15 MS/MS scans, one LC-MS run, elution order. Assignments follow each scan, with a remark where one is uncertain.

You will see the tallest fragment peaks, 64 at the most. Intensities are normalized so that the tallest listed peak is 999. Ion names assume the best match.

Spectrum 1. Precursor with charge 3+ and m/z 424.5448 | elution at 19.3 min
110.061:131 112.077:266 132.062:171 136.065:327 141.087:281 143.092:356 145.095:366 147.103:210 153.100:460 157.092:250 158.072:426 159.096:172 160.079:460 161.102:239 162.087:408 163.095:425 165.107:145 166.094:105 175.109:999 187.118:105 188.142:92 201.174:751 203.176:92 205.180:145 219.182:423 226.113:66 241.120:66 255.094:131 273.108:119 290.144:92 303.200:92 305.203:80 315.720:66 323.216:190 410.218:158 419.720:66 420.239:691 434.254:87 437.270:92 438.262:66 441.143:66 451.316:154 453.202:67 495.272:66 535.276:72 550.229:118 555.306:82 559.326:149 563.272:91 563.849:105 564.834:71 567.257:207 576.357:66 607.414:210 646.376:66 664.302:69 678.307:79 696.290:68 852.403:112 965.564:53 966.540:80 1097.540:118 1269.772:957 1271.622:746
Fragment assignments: 290.144: y2, 410.218: b4^2, 420.239: b1, 453.202: y3, 550.229: y4-NH3, 567.257: y4, 696.290: y5, 852.403: y6, 1271.622: parent
Top hit: (itraq8)-DRENYDR (high)
Modifications: an iTRAQ 8-plex tag on the N-terminus | From protein: Probable ATP-dependent RNA helicase DDX5 (DDX5, P17844) | Observed mass: 1270.613 Da

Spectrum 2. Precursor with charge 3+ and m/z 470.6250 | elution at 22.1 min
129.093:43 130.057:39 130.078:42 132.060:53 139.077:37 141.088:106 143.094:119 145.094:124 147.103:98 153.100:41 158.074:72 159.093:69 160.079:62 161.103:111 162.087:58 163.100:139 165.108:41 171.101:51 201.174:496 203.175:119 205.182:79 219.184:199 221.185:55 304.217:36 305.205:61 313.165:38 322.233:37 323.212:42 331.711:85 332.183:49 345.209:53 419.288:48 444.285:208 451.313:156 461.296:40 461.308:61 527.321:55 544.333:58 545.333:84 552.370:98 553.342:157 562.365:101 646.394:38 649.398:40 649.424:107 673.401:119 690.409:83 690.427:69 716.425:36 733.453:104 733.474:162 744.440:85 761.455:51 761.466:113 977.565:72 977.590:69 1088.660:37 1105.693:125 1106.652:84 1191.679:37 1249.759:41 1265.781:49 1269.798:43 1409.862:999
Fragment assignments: 451.313: y1, 461.308: b1, 545.333: b2-NH3, 552.370: y2, 562.365: b2, 649.424: y3, 673.401: b3-NH3, 690.427: b3, 744.440: b4-NH3, 761.455: b4
Top hit: (itraq8)-RTQAPTK(itraq8) (high)
Modifications: an iTRAQ 8-plex tag on the N-terminus and an iTRAQ 8-plex tag on K7 | From protein: Large ribosomal subunit protein eL29 (RPL29, P47914) | Observed mass: 1408.853 Da

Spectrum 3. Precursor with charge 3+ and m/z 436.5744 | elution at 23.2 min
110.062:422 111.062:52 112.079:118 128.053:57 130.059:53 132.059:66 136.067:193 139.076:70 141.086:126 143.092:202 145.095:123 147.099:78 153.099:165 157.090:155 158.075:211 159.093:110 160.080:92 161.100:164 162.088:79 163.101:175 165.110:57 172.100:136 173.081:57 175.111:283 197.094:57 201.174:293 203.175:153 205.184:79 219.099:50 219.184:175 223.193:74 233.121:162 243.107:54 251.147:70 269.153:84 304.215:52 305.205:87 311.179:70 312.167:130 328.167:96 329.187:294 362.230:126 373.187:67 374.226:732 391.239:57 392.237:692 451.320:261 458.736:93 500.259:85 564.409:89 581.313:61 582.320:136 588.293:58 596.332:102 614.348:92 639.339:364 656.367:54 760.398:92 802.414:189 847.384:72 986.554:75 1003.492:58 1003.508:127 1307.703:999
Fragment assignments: 312.167: y3-NH3, 329.187: y3, 458.736: y9^2, 582.320: y6-NH3, 639.339: y7-NH3, 656.367: y7
Top hit: (itraq8)-SPYGGGRPGR (high)
Modifications: an iTRAQ 8-plex tag on the N-terminus | From protein: Small ribosomal subunit protein uS4 (RPS9, P46781) | Observed mass: 1306.701 Da

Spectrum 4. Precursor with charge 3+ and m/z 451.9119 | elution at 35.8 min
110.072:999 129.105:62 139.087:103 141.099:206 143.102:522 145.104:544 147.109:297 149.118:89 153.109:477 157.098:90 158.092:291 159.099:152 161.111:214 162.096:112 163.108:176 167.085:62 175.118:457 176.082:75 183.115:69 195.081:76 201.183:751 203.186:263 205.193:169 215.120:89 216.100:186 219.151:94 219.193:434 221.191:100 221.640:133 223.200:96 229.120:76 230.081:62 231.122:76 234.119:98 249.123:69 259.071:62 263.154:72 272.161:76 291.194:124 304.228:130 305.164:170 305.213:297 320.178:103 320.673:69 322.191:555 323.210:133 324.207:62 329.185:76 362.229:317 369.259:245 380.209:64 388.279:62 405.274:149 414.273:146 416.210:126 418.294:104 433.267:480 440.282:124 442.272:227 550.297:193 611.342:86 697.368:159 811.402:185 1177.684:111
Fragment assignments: 110.072: H immonium, 158.092: y1-NH3, 175.118: y1, 221.640: b1^2, 263.154: b2-H2O^2, 272.161: b2^2, 305.164: y2-NH3, 305.213: cleaved tag, 320.178: b3-H2O^2, 320.673: b3-NH3^2, 322.191: y2, 329.185: b3^2, 414.273: a1, 442.272: b1, 550.297: y4, 697.368: y5, 811.402: y6
Top hit: (itraq8)-HTNFVEFR (very high)
Modifications: an iTRAQ 8-plex tag on the N-terminus | From protein: AP-2 complex subunit sigma (AP2S1, P53680) | Observed mass: 1352.714 Da

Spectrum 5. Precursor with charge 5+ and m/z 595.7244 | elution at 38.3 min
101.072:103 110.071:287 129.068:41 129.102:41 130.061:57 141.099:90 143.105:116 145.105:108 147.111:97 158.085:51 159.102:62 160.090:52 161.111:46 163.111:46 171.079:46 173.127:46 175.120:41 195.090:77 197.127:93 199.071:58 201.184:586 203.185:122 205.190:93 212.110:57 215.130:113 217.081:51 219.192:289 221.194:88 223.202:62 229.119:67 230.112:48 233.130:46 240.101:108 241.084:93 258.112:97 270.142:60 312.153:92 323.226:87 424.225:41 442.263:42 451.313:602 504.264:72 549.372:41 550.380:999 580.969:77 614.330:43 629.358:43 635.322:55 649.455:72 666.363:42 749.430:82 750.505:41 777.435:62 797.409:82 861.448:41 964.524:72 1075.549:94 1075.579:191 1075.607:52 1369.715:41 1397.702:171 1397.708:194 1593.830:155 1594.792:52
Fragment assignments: 110.071: H immonium, 451.313: y1, 504.264: b12^3, 550.380: y2, 629.358: b4-NH3, 635.322: b10^2, 649.455: y3, 750.505: y4, 797.409: b13-H2O^2, 861.448: b14-H2O^2, 1075.549: b8, 1397.702: b11, 1593.830: b13-H2O, 1594.792: b13-NH3
Top hit: (itraq8)-RGAGM(ox)PGQHGQITQQELDTVVK(itraq8) (moderate); else (itraq8)-RGAGMP(ox)GQHGQITQQELDTVVK(itraq8) (very low)
The doubt is over which residue is modified.
From protein: Protein ERGIC-53 (LMAN1, P49257) | Observed mass: 2973.586 Da

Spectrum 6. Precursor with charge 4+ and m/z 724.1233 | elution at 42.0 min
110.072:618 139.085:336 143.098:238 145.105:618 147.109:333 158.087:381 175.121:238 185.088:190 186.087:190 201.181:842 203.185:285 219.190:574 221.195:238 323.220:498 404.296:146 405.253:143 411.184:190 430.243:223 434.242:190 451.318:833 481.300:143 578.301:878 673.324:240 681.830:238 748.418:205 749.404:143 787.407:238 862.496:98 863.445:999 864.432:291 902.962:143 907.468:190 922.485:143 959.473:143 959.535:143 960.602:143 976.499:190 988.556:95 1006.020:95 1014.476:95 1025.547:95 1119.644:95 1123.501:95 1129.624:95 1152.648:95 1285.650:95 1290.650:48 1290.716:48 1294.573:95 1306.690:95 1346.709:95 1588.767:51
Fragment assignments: 110.072: H immonium, 175.121: y1, 430.243: y4, 578.301: b3, 673.324: y6, 748.418: b5, 863.445: b6, 959.473: y17^2, 1290.650: b10
Top hit: (itraq8)-TGDLGDINAEQLPGREHLNEPGTR (high)
Modifications: an iTRAQ 8-plex tag on the N-terminus | From protein: Phospholipase A-2-activating protein (PLAA, Q9Y263) | Observed mass: 2892.464 Da

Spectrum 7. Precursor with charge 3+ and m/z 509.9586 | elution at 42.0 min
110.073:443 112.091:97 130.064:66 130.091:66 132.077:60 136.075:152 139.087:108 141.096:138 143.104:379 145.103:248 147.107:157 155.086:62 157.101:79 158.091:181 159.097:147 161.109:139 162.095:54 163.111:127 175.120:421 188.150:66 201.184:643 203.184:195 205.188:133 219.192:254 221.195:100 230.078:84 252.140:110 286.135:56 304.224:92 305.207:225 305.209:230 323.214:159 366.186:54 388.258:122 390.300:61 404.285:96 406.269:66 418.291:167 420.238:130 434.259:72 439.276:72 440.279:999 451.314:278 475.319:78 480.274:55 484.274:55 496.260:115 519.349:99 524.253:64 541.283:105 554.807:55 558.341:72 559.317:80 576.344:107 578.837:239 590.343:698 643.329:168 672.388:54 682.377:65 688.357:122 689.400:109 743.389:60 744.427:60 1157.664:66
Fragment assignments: 136.075: Y immonium, 158.091: y1-NH3, 175.120: y1, 420.238: b1, 554.807: y9^2, 558.341: b2-H2O, 559.317: b2-NH3, 576.344: b2, 643.329: y5, 672.388: b3-NH3
Top hit: (itraq8)-DRIPVYSAFR (high)
Modifications: an iTRAQ 8-plex tag on the N-terminus | From protein: Endonuclease domain-containing 1 protein (ENDOD1, O94919) | Observed mass: 1526.854 Da

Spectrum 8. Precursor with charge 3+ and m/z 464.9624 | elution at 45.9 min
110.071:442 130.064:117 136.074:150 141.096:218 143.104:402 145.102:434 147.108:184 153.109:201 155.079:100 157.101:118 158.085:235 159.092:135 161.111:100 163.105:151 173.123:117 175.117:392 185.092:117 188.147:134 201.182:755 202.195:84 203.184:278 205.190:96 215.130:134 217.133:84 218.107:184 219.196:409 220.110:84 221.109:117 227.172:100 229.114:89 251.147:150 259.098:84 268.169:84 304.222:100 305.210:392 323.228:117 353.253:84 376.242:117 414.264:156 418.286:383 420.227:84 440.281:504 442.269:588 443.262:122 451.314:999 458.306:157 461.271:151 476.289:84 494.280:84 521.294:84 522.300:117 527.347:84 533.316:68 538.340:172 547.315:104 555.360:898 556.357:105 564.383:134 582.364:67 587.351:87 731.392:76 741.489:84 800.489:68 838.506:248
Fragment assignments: 110.071: H immonium, 175.117: y1, 305.210: cleaved tag, 442.269: b1, 458.306: y4, 838.506: b5
Top hit: (itraq8)-HLPSVPGLLR (high)
Modifications: an iTRAQ 8-plex tag on the N-terminus | From protein: Amine oxidase [flavin-containing] B (MAOB, P27338) | Observed mass: 1391.865 Da

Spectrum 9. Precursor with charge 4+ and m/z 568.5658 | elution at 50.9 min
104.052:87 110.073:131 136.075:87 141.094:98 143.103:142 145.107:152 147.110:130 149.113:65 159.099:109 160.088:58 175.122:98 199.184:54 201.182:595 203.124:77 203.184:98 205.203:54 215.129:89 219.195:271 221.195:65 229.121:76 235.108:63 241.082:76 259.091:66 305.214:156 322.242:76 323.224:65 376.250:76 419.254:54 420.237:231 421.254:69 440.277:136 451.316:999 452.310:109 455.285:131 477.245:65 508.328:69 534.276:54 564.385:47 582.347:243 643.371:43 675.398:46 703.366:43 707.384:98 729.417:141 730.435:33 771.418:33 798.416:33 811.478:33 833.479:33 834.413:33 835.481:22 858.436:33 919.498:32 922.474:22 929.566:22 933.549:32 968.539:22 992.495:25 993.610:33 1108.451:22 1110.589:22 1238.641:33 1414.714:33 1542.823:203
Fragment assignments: 104.052: M immonium, 420.237: b1, 451.316: y1, 455.285: b3^2, 582.347: y2, 707.384: b7^2, 729.417: y3, 1542.823: b8
Top hit: (itraq8)-DGK(itraq8)LDFEEFMK(itraq8) (very high)
Modifications: an iTRAQ 8-plex tag on the N-terminus, an iTRAQ 8-plex tag on K3 and an iTRAQ 8-plex tag on K11 | From protein: Mitochondrial adenyl nucleotide antiporter SLC25A24 (SLC25A24, Q6NUK1) | Observed mass: 2270.234 Da

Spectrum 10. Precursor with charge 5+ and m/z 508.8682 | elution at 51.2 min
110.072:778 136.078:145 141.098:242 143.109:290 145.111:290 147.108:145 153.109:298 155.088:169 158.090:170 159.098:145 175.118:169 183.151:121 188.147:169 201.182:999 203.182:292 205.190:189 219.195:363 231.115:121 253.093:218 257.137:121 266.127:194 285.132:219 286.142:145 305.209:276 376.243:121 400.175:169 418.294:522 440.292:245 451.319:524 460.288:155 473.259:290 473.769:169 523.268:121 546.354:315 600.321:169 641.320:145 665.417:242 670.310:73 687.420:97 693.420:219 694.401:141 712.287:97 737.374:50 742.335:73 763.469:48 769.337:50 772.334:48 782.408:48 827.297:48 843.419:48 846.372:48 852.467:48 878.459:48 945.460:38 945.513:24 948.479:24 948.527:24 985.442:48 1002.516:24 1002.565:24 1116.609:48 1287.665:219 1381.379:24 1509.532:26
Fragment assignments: 110.072: H immonium, 286.142: int. DVA, 418.294: b1, 451.319: y1, 473.259: b5^2, 546.354: b2, 600.321: y2, 665.417: a3, 693.420: b3, 945.513: b5, 1287.665: b9
Top hit: (itraq8)-LQFHDVAGDIFHQQC(mmts)K(itraq8) (high)
Modifications: an iTRAQ 8-plex tag on the N-terminus, methylthio (MMTS) blocking on C15 and an iTRAQ 8-plex tag on K16 | From protein: Glucose-6-phosphate 1-dehydrogenase (G6PD, P11413) | Observed mass: 2539.305 Da

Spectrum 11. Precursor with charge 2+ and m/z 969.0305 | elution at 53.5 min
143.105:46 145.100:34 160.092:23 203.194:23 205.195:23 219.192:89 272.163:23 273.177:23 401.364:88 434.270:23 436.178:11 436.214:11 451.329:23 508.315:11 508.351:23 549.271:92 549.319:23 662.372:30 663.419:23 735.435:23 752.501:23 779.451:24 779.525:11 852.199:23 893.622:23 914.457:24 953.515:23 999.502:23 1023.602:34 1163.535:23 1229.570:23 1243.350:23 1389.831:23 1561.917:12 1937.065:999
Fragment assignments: 549.271: b2, 662.372: b3, 914.457: b5, 1023.602: y7, 1937.065: parent
Top hit: (itraq8)-EDLHDMLASLGK(itraq8) (high)
Modifications: an iTRAQ 8-plex tag on the N-terminus and an iTRAQ 8-plex tag on K12 | Observed mass: 1936.046 Da

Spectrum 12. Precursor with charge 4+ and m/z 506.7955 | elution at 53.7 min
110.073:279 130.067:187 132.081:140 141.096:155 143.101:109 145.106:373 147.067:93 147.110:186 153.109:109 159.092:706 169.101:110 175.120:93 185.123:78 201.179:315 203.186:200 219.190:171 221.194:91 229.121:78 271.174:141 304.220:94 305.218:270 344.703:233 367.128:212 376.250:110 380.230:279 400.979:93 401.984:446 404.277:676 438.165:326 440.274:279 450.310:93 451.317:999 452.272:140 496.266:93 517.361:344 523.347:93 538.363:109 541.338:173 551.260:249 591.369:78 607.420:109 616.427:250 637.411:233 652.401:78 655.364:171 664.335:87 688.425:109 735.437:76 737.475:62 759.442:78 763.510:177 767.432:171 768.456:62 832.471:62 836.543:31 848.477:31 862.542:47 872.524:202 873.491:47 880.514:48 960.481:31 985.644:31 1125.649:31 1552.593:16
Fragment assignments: 110.073: H immonium, 159.092: W immonium, 271.174: b2^2, 344.703: b3^2, 380.230: b4^2, 404.277: b1, 451.317: y1, 541.338: b2, 759.442: b4, 872.524: b5
Top hit: (itraq8)-VHFALLGTWDEK(itraq8) (high)
Modifications: an iTRAQ 8-plex tag on the N-terminus and an iTRAQ 8-plex tag on K12 | From protein: Oxysterol-binding protein 1 (OSBP, P22059) | Observed mass: 2023.153 Da

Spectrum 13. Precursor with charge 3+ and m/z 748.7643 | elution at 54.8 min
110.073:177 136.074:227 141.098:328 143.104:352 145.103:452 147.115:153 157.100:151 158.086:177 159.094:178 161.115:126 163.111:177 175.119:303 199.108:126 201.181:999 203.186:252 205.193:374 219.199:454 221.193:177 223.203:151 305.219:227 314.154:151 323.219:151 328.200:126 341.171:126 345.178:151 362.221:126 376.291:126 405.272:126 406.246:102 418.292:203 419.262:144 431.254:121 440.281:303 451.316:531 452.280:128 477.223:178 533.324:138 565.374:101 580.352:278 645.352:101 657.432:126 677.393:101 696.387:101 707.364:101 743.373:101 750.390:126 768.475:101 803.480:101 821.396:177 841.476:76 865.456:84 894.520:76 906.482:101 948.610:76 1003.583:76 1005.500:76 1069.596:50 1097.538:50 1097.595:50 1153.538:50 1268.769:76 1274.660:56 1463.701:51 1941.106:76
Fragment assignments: 110.073: H immonium, 159.094: W immonium, 305.219: cleaved tag, 328.200: b3^2, 419.262: b1, 451.316: y1, 533.324: y6^2, 580.352: y2, 768.475: b4, 803.480: y4-H2O
Top hit: (itraq8)-NVHLAPGWLMQLEK(itraq8) (high)
Modifications: an iTRAQ 8-plex tag on the N-terminus and an iTRAQ 8-plex tag on K14 | From protein: Cytoplasmic dynein 1 heavy chain 1 (DYNC1H1, Q14204) | Observed mass: 2243.271 Da

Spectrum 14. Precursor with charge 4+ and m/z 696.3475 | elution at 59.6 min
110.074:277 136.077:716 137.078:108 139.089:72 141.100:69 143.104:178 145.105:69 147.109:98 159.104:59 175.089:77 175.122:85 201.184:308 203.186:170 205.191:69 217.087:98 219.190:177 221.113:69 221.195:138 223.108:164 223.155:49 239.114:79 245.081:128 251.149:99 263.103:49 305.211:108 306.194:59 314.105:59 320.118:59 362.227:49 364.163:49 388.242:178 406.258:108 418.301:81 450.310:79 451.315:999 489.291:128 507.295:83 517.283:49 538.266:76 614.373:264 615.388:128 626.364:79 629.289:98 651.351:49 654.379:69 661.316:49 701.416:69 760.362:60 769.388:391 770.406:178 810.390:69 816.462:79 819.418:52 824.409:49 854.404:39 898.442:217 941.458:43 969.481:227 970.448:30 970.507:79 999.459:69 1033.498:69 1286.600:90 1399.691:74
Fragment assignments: 110.074: H immonium, 136.077: Y immonium, 137.078: Y immonium isotope, 223.155: int. LH-CO, 239.114: int. HT, 251.149: int. LH, 263.103: int. FD, 305.211: cleaved tag, 406.258: b1, 451.315: y1, 489.291: b2-H2O, 614.373: y2, 654.379: b3, 701.416: y3, 769.388: b4, 810.390: b12-H2O^2, 898.442: b5, 969.481: b6, 1286.600: b9, 1399.691: b10
Top hit: (itraq8)-TTFDEAMADLHTLSEDSYK(itraq8) (very high)
Modifications: an iTRAQ 8-plex tag on the N-terminus and an iTRAQ 8-plex tag on K19 | From protein: 14-3-3 protein sigma (SFN, P31947) | Observed mass: 2781.361 Da

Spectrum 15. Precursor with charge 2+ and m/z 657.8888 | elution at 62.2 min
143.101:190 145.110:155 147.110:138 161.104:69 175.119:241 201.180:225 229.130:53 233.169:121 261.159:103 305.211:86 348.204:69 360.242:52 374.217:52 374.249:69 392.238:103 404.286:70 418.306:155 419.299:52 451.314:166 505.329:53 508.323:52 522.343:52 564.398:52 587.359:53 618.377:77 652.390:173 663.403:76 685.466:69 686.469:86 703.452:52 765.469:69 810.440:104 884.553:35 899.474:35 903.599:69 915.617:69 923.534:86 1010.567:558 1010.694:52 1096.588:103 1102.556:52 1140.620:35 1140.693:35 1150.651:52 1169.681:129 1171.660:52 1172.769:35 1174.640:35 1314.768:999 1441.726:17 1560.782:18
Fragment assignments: 175.119: y1, 305.211: cleaved tag, 392.238: b1, 505.329: b2, 652.390: b3, 765.469: b4, 810.440: y6, 923.534: y7
Top hit: (itraq8)-SIFLFLDR (high)
Modifications: an iTRAQ 8-plex tag on the N-terminus | Observed mass: 1313.763 Da

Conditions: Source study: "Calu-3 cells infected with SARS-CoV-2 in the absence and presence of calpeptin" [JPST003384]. The sample was prepared from Homo sapiens. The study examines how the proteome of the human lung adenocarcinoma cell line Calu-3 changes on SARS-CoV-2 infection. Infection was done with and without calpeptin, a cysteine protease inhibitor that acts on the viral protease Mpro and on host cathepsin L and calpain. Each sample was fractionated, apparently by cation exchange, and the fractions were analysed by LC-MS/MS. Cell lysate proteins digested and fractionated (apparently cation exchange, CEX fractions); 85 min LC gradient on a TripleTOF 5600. Proteins were proteolysed with trypsin. Instrument of acquisition: TripleTOF 5600.